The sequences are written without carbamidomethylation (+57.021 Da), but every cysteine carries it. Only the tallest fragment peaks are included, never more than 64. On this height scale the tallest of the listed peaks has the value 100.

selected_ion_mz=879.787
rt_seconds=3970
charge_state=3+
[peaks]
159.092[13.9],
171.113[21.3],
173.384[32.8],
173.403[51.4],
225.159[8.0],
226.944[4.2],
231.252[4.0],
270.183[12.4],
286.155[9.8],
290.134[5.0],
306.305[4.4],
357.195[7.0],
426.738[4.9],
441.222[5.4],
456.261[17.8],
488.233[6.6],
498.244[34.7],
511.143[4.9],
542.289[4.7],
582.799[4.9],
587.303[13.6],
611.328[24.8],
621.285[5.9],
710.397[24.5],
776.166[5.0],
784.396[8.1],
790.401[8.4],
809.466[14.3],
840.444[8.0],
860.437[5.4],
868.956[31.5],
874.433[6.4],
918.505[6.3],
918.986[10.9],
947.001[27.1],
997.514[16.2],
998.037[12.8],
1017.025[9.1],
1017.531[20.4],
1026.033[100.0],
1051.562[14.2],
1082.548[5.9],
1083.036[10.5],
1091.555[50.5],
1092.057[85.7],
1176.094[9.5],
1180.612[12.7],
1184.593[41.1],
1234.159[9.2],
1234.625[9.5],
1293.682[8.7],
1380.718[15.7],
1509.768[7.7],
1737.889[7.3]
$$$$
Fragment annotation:
  441.22 y_3 +HER
  498.24 y_4 +G
  611.33 y_5 +I
  710.40 y_6 +V
  809.47 y_7 +V
  1051.56 y_9 +NQ
  1180.61 y_10 +E
  1293.68 y_11 +L
  1380.72 y_12 +S
  1509.77 y_13 +E
  840.44 y_15²⁺ +GL
  868.96 y_16²⁺ +G
  947.00 y_18²⁺ +GV
  997.51 y_19²⁺ +T
  1026.03 y_20²⁺ +G
  1091.56 y_21²⁺ +M
  1184.59 y_22²⁺ +W
  171.11 b_2 +VA
  270.18 b_3 +V
  456.26 b_4 +W
  587.30 b_5 +M
  286.16 y_2-H2O
  860.44 y_16-NH3²⁺
  1017.03 y_20-H2O²⁺
  1017.53 y_20-NH3²⁺
  1082.55 y_21-H2O²⁺
  1083.04 y_21-NH3²⁺
  1176.09 y_22-NH3²⁺
  357.20 AVW internal
  488.23 AVWM internal
  159.09 Imm-W
  1092.06 y_21²⁺+i
ID: VAVWMGTGVGGLESLENQVVIGHER - almost certain, 99%
Molecular formula: C115H185N33O36S
Intensity explained: 76%
Bond coverage: 18 of 24
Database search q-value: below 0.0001
Precursor neutral mass: 2636.339 Da

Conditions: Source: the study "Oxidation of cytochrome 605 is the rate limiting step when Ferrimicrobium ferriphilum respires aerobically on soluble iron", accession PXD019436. The origin of the sample is Ferrimicrobium acidiphilum DSM 19497. Conditions of this sample: run type: fraction series; strain: DSM 19497; material: cells; fraction: basic reverse phase fraction 01. Protein cleavage by trypsin. The spectra come from Orbitrap Fusion, and fragmentation was by HCD.